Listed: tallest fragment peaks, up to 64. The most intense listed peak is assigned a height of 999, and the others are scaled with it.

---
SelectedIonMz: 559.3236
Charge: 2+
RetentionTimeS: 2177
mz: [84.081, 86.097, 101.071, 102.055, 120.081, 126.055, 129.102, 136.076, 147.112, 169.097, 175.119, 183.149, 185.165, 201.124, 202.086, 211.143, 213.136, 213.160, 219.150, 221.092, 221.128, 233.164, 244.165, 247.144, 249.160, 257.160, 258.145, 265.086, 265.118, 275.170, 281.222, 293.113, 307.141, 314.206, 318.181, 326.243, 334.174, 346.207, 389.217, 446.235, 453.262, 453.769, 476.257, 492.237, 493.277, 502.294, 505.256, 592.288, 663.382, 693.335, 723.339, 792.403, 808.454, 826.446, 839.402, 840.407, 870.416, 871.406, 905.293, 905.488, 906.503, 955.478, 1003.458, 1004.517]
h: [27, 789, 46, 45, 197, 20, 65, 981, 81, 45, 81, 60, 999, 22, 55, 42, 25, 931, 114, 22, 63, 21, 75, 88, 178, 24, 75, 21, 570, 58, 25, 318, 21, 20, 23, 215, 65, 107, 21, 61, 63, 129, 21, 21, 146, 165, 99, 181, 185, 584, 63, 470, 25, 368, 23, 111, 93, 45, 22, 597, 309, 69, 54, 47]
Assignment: IVIVTSGLC[Carbamidomethyl]R
How sure: very strong
Precursor error: +0.1 ppm
Backbone bonds with an ion: 6 of 9
Source protein: D-beta-hydroxybutyrate dehydrogenase, mitochondrial (PSYICH_LOCUS14225, A0A9P0GFN1)
Residues: 247-256
Order not fixed by the main ion series: I1-V2, G7-C9
Peaks accounted for: 86.097: Imm-L/I, 175.119: y1, 185.165: a2, 201.124: internal-VT, 213.160: b2, 258.145: internal-SGL, 314.206: internal-IVT, 326.243: b3, 505.256: y4, 592.288: y5, 693.335: y6, 792.403: y7, 905.488: y8

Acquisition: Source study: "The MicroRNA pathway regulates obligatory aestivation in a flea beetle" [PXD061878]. Sample organism: Psylliodes chrysocephalus. Sample conditions: material: whole body, adult females (pool of 4). The peptides come from proteins digested with trypsin. Recorded with HCD fragmentation (instrument: Q Exactive).